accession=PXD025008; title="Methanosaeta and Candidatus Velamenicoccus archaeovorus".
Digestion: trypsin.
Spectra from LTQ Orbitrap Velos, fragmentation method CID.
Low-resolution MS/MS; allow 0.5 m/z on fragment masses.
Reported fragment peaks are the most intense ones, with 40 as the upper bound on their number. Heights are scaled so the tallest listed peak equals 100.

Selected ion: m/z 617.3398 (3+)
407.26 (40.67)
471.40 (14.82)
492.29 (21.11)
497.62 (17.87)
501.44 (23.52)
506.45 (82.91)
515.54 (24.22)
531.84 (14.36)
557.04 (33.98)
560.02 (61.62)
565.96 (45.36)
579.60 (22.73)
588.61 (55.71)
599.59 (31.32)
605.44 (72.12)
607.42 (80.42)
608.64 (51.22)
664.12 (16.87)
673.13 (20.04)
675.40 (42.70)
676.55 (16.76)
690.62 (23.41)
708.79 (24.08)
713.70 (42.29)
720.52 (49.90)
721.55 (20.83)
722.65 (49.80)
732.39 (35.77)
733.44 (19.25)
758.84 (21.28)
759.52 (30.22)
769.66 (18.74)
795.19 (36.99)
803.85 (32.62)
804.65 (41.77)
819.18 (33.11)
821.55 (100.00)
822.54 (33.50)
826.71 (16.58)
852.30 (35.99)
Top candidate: NKDLGFGPSITLTVYPK (confident, 99%)
Chemical formula: C86H136N20O25
Calculated mass: 1848.9985 Da
Precursor mass error: -0.5 ppm
Explained intensity: 62%
Cleavages seen: 9 of 16
Matched peaks: 407.26 = y3, 506.45 = y4, 607.42 = y5, 720.52 = y6, 821.55 = y7, 560.02 = y10(2+), 588.61 = y11(2+), 690.62 = y13(2+), 804.65 = y15(2+), 471.40 = b4, 675.40 = b6, 732.39 = b7, 515.54 = b10(2+), 565.96 = b11(2+), 673.13 = b13(2+), 722.65 = b14(2+), 664.12 = b13-H2O(2+), 579.60 = y16(3+) or y11-H2O(2+), 676.55 = b6 isotope, 721.55 = y6 isotope, 733.44 = b7 isotope, 822.54 = y7 isotope